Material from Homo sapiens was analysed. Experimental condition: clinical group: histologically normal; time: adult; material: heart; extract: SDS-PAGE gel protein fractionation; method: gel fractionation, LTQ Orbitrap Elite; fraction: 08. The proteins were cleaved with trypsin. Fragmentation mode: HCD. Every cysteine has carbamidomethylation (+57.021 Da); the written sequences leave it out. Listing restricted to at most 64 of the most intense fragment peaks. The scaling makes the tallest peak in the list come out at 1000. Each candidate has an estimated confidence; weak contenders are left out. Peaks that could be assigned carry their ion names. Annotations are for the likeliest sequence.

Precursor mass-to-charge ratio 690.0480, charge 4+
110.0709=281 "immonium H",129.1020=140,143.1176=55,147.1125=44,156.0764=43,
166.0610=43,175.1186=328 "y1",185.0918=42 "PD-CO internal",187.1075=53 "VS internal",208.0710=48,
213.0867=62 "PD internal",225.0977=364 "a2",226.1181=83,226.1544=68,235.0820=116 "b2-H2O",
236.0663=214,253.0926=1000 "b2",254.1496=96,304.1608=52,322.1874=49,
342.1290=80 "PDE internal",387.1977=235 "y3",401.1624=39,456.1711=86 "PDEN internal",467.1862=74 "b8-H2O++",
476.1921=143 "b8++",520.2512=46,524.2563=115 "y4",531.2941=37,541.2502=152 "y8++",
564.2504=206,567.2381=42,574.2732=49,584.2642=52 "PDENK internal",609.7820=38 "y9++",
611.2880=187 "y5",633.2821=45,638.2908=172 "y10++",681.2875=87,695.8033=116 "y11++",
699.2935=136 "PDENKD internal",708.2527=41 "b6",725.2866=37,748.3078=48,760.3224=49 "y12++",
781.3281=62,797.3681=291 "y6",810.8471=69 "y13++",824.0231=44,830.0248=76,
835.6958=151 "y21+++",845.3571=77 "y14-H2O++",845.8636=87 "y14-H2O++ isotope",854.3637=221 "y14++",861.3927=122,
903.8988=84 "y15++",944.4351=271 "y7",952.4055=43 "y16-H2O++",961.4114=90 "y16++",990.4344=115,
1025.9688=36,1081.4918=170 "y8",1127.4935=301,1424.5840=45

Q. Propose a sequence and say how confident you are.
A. DHPDENKDVSTEN[Deamidated]GHHFWSHPDR
Estimated probability: 99%
Also possible: -

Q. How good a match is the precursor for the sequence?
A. A theoretical m/z of 690.0473 puts the error at +1.1 ppm.

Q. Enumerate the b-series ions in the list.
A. b2, b6 and b8.